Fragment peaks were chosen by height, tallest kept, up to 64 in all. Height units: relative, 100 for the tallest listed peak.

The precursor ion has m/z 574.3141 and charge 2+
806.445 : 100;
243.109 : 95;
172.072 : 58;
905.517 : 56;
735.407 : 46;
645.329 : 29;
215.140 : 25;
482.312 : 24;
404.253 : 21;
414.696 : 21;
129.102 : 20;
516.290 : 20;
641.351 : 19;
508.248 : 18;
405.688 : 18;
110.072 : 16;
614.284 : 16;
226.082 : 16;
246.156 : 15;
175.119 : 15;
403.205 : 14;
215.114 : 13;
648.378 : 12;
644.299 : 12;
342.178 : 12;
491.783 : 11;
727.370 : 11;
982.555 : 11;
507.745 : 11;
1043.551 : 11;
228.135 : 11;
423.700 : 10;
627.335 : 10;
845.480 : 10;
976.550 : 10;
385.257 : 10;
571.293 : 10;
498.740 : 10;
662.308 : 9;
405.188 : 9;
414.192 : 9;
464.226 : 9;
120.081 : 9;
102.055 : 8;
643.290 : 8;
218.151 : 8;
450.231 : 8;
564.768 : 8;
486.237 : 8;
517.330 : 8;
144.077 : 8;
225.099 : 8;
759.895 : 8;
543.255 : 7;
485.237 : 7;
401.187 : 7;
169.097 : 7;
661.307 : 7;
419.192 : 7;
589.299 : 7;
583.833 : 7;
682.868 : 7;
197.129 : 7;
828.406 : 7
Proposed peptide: NGAVASMLSVAK 0.99
Modified residues: none
Calculated monoisotopic mass: 1146.6067 Da
Share of listed intensity explained: 49%
Backbone bonds with an ion: 8 of 11
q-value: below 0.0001
Explained peaks:
| m/z | ion |
|---|---|
| 218.151 | y2 +AK |
| 404.253 | y4 +SV |
| 517.330 | y5 +L |
| 648.378 | y6 +M |
| 735.407 | y7 +S |
| 806.445 | y8 +A |
| 905.517 | y9 +V |
| 976.550 | y10 +A |
| 172.072 | b2 +NG |
| 243.109 | b3 +A |
| 342.178 | b4 +V |
| 129.102 | y1-H2O |
| 225.099 | b3-H2O |
| 226.082 | b3-NH3 |
| 144.077 | a2 |
| 215.114 | a3 |
| 228.135 | internal GAV |
| 403.205 | internal ASML |
Probable second peptide in the scan: AGREEALQMLEKKDTLPPIR, 4+, precursor 574.57. Ions: y1 175.119, y3 385.257, y4 482.312, b5 543.255, b7 727.370

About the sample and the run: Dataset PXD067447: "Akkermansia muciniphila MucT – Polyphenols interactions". The biological source of the sample is Akkermansia muciniphila ATCC BAA-835. Sample conditions: strain: MucT (ATCC BAA-835); material: cells; medium: basal medium; treatment: vehicle control; time: 12 h. The proteins were cleaved with trypsin. Note that the data were acquired on Orbitrap Exploris 480 with HCD fragmentation.